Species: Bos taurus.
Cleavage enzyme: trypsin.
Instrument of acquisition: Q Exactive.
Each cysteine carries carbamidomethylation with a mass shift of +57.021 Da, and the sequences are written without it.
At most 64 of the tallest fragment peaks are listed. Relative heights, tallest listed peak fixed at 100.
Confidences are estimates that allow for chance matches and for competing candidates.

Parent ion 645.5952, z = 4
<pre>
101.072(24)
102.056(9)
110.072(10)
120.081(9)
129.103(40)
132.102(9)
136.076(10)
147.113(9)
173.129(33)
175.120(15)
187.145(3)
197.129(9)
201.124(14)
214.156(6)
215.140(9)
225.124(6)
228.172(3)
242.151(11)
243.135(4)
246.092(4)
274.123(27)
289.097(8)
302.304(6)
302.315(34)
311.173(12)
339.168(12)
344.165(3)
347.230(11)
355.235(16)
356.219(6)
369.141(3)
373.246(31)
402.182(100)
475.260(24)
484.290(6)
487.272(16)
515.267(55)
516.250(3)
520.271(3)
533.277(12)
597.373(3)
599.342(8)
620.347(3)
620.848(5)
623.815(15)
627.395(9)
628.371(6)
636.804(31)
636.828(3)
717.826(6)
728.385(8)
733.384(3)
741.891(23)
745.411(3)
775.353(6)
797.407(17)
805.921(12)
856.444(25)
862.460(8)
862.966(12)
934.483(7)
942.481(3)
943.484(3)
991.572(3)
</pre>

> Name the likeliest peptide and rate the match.
* VKELEEQLQNETFHKEIHSLK, 99%

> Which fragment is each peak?
- y1-H2O, 129.103
- b7, 856.444
- Imm-Q, 101.072
- y12 2+, 741.891
- y13-NH3 2+, 797.407
- y13 2+, 805.921
- y14 2+ iso1, 862.966
- y3, 347.230
- Imm-H, 110.072
- Imm-F, 120.081
- y1, 147.113
- Imm-E, 102.056
- b5, 599.342
- b6, 728.385
- y14 2+, 862.460
- y4, 484.290
- y12-NH3 2+, 733.384
- b2, 228.172
- y8, 991.572
- y10 2+, 620.347
- y5, 597.373

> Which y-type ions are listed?
y1, y3, y4, y5, y8, y10, y12, y13 and y14.

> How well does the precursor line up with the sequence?
The m/z should be 645.5921 in theory, so the error is +4.9 ppm.

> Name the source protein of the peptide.
Shootin-1 (SHTN1, A0A3Q1MCX8), residues 287 to 307.